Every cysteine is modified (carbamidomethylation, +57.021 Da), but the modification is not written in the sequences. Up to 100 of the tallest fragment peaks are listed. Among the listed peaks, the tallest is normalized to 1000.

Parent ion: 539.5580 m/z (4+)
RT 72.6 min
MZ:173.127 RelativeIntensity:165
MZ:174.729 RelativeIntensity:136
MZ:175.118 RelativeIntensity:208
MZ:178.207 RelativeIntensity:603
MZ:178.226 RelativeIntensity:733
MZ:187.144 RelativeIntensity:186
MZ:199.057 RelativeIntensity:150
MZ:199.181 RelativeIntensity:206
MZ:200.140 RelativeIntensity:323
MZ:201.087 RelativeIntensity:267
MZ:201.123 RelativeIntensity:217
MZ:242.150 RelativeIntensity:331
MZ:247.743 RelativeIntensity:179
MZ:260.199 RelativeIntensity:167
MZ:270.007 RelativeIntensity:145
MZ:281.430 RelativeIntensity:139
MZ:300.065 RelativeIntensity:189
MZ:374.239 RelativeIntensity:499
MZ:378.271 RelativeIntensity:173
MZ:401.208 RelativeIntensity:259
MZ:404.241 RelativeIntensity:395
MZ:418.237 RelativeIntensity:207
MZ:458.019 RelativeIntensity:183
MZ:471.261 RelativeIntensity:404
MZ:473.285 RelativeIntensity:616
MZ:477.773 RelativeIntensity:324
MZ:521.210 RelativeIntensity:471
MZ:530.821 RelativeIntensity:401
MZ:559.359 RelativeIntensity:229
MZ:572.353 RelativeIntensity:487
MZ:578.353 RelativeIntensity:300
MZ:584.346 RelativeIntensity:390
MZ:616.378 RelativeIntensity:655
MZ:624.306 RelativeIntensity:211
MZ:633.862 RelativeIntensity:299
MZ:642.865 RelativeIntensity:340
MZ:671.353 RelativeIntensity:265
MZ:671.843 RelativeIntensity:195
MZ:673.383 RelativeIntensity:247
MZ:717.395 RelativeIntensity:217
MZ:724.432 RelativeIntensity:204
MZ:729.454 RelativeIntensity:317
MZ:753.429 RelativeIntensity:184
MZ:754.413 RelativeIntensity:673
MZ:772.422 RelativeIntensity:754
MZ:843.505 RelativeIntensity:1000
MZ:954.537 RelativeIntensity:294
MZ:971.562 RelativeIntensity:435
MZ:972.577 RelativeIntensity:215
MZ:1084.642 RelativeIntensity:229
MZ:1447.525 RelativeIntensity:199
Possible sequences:
* IK(+114.04)DLSTVEALQNLK(+114.04)NLK (good, 90%)
Monoisotopic mass: 2154.2008 Da
Matched intensity: 49%
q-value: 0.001
From protein: Acidic leucine-rich nuclear phosphoprotein 32 family member E (ANP32E, Q9BTT0)
Position in protein: 100-116
Species: Homo sapiens
Measured neutral mass: 2154.203 Da
Order not shown by the fragments: I1-D3, S5-T6, L16-K17
Assigned peaks:
- 173.127: internal-LS-CO
- 201.087: internal-EA
- 201.123: internal-LS
- 242.150: internal-LQ
- 260.199: y2
- 374.239: y3
- 471.261: b3
- 477.773: y7-NH3++
- 578.353: y9++
- 584.346: b4
- 616.378: y4
- 633.862: y10-H2O++
- 642.865: y10++
- 729.454: y5
- 754.413: b6-H2O
- 772.422: b6
- 843.505: y6
- 954.537: y7-NH3
- 971.562: y7
- 1084.642: y8

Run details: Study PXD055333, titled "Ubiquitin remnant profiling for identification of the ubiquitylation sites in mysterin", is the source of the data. Sample from Homo sapiens. Sample conditions: strain: HEK293T; material: cells; genotype: mysterin RZ finger mutant (H4509A) overexpression; extract: K-ε-GG ubiquitin remnant peptide enrichment. Protein digestion was performed with trypsin. Run on Orbitrap Fusion Lumos, fragmented with HCD.